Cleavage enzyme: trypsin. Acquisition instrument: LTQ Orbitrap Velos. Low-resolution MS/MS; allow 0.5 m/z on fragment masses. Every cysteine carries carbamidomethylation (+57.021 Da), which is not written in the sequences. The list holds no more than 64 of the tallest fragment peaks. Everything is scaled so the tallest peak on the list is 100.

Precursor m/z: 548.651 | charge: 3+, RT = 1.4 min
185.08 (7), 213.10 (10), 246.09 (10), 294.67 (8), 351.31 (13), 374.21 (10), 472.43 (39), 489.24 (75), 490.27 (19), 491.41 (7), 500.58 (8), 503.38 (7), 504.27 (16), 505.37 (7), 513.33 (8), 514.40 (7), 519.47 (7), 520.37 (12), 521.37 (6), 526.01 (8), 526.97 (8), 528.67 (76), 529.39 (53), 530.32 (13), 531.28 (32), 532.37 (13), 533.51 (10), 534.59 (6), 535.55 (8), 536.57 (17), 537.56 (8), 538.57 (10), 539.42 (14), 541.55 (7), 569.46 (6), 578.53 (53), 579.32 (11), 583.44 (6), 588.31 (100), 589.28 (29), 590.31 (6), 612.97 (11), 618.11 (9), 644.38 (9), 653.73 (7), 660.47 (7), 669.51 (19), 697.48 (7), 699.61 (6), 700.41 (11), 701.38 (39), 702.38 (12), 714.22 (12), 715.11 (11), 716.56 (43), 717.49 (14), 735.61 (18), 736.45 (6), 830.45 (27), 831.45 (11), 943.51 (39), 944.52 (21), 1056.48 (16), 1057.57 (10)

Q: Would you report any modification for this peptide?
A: No reportable modification.

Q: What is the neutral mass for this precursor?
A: 1642.931 Da [(m/z − 1.00728) × 3].

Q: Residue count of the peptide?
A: 15 residues in total.

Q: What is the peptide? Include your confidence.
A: VLFTQAGLLLVDQAR
Certainty: confident, 99%
Competing matches: none found

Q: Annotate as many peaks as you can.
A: a2 (185.08), b2 (213.10), y2 (246.09), y5++ (294.67), y6++ (351.31), y3 (374.21), b9++ (472.43), y4 (489.24), y4 isotope (490.27), y10-H2O++ (519.47), b10++ or y10++ (528.67), b11-H2O++ (569.46), b11++ (578.53), y11-H2O++ (583.44), y5 (588.31), b6 (660.47), y6 (701.38), y6 isotope (702.38), y13++ (716.56), b14++ (735.61), b8 (830.45), b8 isotope (831.45), b9 (943.51), b9 isotope (944.52), b10 (1056.48), b10 isotope (1057.57)

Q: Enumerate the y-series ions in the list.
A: y2, y3, y4, y5, y6 and y13.

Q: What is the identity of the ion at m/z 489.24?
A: It is y4 at m/z 489.24: the last 4 residues (DQAR), charge 1+.

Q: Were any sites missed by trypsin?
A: None present.